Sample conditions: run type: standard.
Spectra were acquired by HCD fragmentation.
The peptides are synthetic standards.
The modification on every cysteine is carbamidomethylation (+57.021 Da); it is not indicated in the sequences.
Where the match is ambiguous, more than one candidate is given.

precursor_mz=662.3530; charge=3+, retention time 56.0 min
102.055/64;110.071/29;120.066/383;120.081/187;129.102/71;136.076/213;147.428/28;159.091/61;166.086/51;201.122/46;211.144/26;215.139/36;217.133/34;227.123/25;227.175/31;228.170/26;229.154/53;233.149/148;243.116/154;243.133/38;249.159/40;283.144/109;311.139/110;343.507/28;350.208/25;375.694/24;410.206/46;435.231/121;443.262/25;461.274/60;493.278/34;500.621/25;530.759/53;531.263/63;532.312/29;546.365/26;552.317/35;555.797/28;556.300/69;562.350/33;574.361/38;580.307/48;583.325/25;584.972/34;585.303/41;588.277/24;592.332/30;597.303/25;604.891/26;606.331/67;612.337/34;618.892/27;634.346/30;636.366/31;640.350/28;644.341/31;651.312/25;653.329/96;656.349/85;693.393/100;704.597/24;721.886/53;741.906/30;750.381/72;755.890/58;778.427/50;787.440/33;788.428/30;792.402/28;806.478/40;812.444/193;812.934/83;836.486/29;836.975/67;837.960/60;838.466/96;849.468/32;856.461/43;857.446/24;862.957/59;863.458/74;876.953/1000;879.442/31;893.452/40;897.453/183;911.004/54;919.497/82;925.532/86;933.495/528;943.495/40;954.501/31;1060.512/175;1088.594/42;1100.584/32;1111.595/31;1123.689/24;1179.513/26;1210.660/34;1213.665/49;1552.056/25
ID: FYVKDPFYISLHLEIT (confidence 0.99)
Mods: none
Theoretical neutral mass: 1984.0346 Da
Intensity explained: 62%
Backbone bonds with an ion: 12 of 15
Precursor neutral mass: 1984.037 Da
Annotation: 102.055 y1-H2O | 110.071 immonium H | 120.066 y1 | 120.081 immonium F | 136.076 immonium Y | 201.122 internal IS | 215.139 y2-H2O | 228.170 internal VK | 233.149 y2 | 243.133 internal LE | 283.144 a2 | 311.139 b2 | 375.694 b6++ | 410.206 b3 | 493.278 internal LHLE | 530.759 b8++ | 531.263 b8++ M+1 | 612.337 y5 | 653.329 b5 | 656.349 p-H2O+++ | 750.381 b6 | 755.890 b12++ | 788.428 y13++ | 812.444 y7 | 837.960 y14++ | 838.466 y14++ M+1 | 876.953 b14++ | 879.442 b7-H2O | 897.453 b7 | 919.497 y15++ | 925.532 y8 | 933.495 b15++ | 1060.512 b8 | 1088.594 y9